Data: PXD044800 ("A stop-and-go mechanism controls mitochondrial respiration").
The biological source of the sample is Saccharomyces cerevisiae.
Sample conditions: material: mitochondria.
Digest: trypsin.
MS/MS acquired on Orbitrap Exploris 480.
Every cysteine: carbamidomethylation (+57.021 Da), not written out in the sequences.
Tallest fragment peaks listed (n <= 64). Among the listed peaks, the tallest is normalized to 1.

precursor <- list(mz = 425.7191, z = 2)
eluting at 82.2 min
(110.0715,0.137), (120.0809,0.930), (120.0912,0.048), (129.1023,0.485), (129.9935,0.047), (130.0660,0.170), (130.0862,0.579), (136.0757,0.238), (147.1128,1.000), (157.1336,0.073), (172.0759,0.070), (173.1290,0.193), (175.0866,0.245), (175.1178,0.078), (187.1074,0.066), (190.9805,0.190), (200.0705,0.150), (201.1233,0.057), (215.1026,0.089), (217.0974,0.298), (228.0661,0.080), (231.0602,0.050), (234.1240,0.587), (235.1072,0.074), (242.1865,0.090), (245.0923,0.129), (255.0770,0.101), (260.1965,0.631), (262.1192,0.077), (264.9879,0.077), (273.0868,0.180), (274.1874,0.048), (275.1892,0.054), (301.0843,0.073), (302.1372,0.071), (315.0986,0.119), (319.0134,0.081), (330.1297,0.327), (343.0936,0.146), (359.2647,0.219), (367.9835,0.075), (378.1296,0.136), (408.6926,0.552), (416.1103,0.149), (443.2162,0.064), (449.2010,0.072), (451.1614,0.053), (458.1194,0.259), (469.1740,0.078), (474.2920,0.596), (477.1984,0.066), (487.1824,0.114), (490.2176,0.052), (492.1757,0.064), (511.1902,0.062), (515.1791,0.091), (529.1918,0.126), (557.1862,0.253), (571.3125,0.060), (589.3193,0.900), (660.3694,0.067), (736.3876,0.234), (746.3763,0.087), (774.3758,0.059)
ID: NFDDVLK
Confidence: secure
Mods: none | Theoretical neutral mass: 849.4232 Da | Mass error: +0.5 ppm | Explained intensity: 58% | Bonds covered: 6 of 6 | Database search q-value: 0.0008 | Observed mass: 849.424 Da | Cleavage: one end was not made by the enzyme | Order not shown by the fragments: none
Peak assignments: 120.0809 = Imm-F | 129.1023 = y_1-H2O | 130.0862 = y_1-NH3 | 147.1128 = y_1 | 187.1074 = internal DV-CO | 215.1026 = internal DV | 231.0602 = internal DD | 234.1240 = a_2 | 242.1865 = y_2-H2O | 245.0923 = b_2-NH3 | 260.1965 = y_2 | 262.1192 = b_2 | 330.1297 = internal DDV | 359.2647 = y_3 | 378.1296 = internal FDD | 443.2162 = internal DDVL | 474.2920 = y_4 | 477.1984 = internal FDDV | 492.1757 = b_4 | 571.3125 = y_5-H2O | 589.3193 = y_5 | 736.3876 = y_6